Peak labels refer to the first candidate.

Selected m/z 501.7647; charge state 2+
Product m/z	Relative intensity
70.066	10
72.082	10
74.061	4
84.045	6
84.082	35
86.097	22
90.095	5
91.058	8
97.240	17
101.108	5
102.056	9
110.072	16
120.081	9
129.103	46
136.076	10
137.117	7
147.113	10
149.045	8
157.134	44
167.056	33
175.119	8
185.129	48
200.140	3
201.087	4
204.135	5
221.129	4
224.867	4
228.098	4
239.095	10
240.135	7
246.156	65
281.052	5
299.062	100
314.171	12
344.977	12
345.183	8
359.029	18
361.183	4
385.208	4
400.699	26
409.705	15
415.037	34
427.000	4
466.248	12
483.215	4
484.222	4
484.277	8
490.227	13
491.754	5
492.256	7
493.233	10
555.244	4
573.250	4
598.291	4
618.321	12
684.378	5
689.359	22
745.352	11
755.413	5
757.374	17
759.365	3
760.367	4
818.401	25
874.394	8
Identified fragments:
175.119 → y1 +R
246.156 → y2 +A
361.183 → y3 +D
490.227 → y4 +E
618.321 → y5 +K
689.359 → y6 +A
345.183 → y6(2+)
818.401 → y7 +E
409.705 → y7(2+)
466.248 → y8(2+) +L
185.129 → b2 +AL
314.171 → b3 +E
385.208 → b4 +A
757.374 → b7 +KED
400.699 → y7-H2O(2+)
157.134 → a2
84.045 → Imm-E-H2O
84.082 → Imm-K-NH3
86.097 → Imm-L/I
101.108 → Imm-K
102.056 → Imm-E
Peptide call: ALEAKEDAR
Chance of being right: 99%
Modified residues: none
Calculated monoisotopic mass: 1001.5142 Da
Error: +0.7 ppm
Explained intensity: 46%
Bond coverage: 8 of 8
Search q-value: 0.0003
Protein match: Coronin (coro, A0A0B4KEJ7)
Residues: 487-495
Organism: Drosophila melanogaster
Precursor neutral mass: 1001.515 Da

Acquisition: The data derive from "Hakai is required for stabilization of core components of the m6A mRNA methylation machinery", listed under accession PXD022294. The sample was taken from Drosophila melanogaster. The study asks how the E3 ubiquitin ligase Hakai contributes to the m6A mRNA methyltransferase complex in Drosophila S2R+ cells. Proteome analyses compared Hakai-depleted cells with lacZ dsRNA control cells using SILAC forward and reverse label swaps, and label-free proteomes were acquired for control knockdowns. The sample: strain: S2R+; material: cells; silac mix: Hakai knockdown (heavy) vs lacZ control knockdown (light), forward. The sample was digested using trypsin. The instrument was Q Exactive Plus, and the fragmentation method was HCD.